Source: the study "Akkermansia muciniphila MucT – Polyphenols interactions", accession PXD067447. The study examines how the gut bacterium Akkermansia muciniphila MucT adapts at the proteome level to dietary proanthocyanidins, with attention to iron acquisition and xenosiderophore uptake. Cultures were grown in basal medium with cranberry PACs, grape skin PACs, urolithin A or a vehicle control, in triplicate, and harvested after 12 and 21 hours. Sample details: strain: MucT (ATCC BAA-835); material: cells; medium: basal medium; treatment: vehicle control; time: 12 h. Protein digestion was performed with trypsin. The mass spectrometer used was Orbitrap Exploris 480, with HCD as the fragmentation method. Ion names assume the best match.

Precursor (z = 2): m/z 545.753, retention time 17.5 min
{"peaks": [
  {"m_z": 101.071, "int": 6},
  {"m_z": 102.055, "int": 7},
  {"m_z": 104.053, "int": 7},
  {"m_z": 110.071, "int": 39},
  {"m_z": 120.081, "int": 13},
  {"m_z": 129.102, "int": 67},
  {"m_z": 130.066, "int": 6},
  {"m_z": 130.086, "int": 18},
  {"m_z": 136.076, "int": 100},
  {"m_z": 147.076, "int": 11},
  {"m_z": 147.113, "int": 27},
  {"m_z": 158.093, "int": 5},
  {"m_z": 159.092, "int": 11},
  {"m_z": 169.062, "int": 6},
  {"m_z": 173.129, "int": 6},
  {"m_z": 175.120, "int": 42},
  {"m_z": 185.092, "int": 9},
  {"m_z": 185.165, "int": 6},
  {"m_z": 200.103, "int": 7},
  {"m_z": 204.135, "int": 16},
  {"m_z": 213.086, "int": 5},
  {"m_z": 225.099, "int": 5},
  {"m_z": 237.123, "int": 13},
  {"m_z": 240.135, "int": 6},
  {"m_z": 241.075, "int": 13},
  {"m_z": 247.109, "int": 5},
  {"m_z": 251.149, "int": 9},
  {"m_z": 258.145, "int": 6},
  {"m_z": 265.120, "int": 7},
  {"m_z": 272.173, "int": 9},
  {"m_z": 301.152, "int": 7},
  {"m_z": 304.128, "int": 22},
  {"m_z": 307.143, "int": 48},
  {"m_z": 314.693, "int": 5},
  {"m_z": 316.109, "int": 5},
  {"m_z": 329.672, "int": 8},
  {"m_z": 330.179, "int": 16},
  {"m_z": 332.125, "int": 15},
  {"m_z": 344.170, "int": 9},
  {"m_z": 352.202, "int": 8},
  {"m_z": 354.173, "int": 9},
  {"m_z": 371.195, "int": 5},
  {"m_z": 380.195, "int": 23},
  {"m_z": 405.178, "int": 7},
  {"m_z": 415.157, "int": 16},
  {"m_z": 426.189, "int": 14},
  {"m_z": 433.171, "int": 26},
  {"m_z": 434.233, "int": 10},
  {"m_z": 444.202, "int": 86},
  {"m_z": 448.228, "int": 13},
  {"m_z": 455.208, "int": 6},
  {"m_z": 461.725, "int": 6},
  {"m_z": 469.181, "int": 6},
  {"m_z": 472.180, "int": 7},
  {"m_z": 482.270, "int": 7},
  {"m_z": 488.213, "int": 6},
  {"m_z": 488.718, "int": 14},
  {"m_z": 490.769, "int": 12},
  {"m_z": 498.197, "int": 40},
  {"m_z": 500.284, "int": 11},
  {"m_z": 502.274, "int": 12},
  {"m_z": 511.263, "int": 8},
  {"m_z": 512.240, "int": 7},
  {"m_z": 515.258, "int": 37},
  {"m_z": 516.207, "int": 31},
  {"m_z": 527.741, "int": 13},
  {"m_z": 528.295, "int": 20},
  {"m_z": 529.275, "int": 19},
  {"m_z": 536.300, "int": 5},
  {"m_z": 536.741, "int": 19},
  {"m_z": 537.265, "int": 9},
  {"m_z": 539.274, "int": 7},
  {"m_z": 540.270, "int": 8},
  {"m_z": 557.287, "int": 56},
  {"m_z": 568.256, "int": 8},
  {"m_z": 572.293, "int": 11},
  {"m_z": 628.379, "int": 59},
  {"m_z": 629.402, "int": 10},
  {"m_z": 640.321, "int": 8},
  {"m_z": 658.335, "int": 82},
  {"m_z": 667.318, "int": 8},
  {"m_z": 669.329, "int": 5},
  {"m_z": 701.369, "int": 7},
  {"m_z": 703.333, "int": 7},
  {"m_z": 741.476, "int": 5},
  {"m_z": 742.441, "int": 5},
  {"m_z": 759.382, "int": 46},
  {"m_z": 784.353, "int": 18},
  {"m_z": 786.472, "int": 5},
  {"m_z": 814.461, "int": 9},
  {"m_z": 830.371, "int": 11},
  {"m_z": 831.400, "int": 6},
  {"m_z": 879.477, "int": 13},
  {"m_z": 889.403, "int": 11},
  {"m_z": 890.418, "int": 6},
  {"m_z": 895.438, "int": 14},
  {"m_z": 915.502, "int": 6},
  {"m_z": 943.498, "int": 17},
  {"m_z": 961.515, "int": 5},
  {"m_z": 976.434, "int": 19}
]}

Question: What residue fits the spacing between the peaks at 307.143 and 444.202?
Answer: gap=137.059; residue=histidine (H); residue mass=137.059

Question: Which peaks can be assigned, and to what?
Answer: 101.071 = imm Q; 110.071 = imm H; 129.102 = y1-H2O; 130.086 = y1-NH3; 136.076 = imm Y; 147.113 = y1; 169.062 = b2; 204.135 = y2; 237.123 = int. YT-CO; 241.075 = int. HC; 247.109 = int. YT-H2O; 251.149 = int. IH; 265.120 = int. YT; 304.128 = a3; 307.143 = y3; 329.672 = y6^2; 332.125 = b3; 380.195 = y7^2; 405.178 = a4; 415.157 = b4-H2O; 426.189 = y4-H2O; 433.171 = b4; 444.202 = y4; 455.208 = int. TIHC; 461.725 = y8^2; 516.207 = b5-H2O; 557.287 = y5; 640.321 = y6-H2O; 658.335 = y6; 759.382 = y7

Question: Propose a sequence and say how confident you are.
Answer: (pyro)-QGYTTIHCGK [confident]

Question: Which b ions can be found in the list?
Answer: b2, b3 and b4.

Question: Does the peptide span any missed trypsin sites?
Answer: None were missed.